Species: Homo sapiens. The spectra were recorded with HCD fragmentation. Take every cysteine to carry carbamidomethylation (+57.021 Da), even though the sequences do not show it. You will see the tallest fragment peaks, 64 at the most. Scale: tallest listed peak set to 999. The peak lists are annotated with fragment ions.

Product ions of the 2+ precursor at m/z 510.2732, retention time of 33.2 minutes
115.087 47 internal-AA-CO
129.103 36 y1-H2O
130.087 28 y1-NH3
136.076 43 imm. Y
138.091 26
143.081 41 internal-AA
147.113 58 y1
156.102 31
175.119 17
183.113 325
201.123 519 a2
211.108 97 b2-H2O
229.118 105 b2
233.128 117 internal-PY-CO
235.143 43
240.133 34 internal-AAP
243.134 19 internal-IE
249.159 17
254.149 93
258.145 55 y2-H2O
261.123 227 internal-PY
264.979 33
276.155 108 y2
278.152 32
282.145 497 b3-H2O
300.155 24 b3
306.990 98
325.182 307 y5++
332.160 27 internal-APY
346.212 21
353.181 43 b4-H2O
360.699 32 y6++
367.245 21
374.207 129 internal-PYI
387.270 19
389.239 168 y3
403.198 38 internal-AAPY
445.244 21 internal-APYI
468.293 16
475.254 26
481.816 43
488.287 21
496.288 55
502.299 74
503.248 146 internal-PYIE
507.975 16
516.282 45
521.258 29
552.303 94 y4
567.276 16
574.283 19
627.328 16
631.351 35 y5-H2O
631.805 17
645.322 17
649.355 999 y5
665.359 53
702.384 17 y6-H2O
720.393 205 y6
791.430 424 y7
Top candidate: EVAAPYIEK
Assignment confidence: very strong, 99%
Precursor mass error: -1.6 ppm | Share of listed intensity explained: 79% | Source protein: Histidine ammonia-lyase (HAL, P42357) | Order not fixed by the main ion series: E1-V2